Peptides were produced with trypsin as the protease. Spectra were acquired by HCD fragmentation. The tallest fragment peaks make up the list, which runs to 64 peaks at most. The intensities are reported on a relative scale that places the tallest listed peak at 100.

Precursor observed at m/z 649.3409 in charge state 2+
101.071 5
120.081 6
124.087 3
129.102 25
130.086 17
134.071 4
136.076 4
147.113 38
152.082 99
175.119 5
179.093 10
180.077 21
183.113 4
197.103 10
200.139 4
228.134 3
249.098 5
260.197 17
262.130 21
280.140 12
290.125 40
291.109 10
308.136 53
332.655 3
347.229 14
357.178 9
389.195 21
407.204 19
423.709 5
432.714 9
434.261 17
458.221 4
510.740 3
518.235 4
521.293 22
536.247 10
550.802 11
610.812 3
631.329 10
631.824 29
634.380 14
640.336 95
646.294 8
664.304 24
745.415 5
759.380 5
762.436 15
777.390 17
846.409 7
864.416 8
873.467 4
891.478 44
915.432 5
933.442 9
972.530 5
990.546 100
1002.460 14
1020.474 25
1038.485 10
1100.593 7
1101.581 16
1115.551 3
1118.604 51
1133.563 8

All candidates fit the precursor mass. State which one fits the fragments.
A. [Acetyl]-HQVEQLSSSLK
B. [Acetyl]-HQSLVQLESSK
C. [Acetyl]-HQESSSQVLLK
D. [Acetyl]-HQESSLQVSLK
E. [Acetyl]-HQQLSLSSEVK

Candidate A: [Acetyl]-HQVEQLSSSLK.

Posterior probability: 0.99
Peak labels: 101.071 imm(Q), 129.102 y1-H2O, 130.086 y1-NH3, 147.113 y1, 152.082 a1, 180.077 b1, 200.139 int. QV-CO, 228.134 int. QV, 260.197 y2, 280.140 a2, 290.125 b2-H2O, 291.109 b2-NH3, 308.136 b2, 332.655 b5(2+), 347.229 y3, 357.178 int. QVE, 389.195 b6(2+), 407.204 b3, 423.709 b7-H2O(2+), 432.714 b7(2+), 434.261 y4, 458.221 int. EQLS, 510.740 b9-H2O(2+), 518.235 b4-H2O, 521.293 y5, 536.247 b4, 550.802 y10-H2O(2+), 634.380 y6, 640.336 p-H2O(2+), 646.294 b5-H2O, 664.304 b5, 745.415 y7-NH3, 759.380 b6-H2O, 762.436 y7, 777.390 b6, 846.409 b7-H2O, 864.416 b7, 873.467 y8-H2O, 891.478 y8, 933.442 b8-H2O, 972.530 y9-H2O, 990.546 y9, 1020.474 b9-H2O, 1038.485 b9, 1100.593 y10-H2O, 1101.581 y10-NH3, 1118.604 y10, 1133.563 b10-H2O